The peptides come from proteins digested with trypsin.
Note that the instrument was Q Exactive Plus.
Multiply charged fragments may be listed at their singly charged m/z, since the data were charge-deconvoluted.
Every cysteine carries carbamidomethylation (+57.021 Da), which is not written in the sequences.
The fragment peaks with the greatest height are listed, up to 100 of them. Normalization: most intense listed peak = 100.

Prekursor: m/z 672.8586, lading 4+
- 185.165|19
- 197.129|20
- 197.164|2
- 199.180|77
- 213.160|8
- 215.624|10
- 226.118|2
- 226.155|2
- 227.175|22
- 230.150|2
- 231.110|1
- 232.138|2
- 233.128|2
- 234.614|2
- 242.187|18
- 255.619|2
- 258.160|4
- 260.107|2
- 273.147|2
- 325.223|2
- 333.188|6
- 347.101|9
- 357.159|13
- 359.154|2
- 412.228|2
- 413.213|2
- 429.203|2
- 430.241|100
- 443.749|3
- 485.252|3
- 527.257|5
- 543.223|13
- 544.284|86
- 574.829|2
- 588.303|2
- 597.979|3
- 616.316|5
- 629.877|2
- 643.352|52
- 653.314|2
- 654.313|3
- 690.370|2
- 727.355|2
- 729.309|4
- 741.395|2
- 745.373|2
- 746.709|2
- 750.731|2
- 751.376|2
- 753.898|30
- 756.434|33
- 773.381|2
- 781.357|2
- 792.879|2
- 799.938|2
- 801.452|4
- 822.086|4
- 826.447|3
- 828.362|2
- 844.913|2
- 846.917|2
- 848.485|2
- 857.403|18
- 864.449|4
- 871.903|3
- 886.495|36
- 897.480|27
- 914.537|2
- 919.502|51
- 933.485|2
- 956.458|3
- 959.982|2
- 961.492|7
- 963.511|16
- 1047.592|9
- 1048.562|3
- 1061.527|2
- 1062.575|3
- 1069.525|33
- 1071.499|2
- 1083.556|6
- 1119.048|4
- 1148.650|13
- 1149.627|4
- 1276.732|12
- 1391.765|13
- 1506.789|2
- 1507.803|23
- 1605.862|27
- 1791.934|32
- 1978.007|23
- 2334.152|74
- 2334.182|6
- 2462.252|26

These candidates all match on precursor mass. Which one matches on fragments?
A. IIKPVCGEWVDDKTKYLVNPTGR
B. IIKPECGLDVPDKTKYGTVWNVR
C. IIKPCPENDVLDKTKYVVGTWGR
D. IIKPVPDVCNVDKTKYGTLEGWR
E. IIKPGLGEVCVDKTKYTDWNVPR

Answer: A
Matched b and y ion counts: 26 for A, 5 for B, 5 for C, 7 for D and 5 for E.

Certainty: 99%
Fragment annotation:
y(2)	232.138
y(3)	333.188
y(4)	430.241
y(4)++	215.624
y(5)	544.284
y(6)	643.352
y(7)	756.434
y(8)	919.502
y(9)	1047.592
y(10)	1148.650
y(10)++	574.829
y(11)	1276.732
y(12)	1391.765
y(13)	1506.789
y(13)++	753.898
y(14)	1605.862
y(15)	1791.934
y(15)+++	597.979
y(17)	1978.007
y(18)++	1069.525
y(19)++	1119.048
y(20)	2334.152
y(21)	2462.252
y(21)++++	616.316
b(2)	227.175
b(8)	897.480
b(9)	1083.556
y(4)-H2O	412.228
y(4)-NH3	413.213
y(5)-NH3	527.257
a(2)	199.180
internal LV-CO	185.165
internal PV	197.129
internal LV	213.160
internal KP	226.155
internal KT	230.150
internal IK	242.187
internal VC	260.107
internal KPV	325.223
internal CGE	347.101
internal PVC	357.159
internal DDK	359.154
internal KPVC	485.252
internal PVCGE	543.223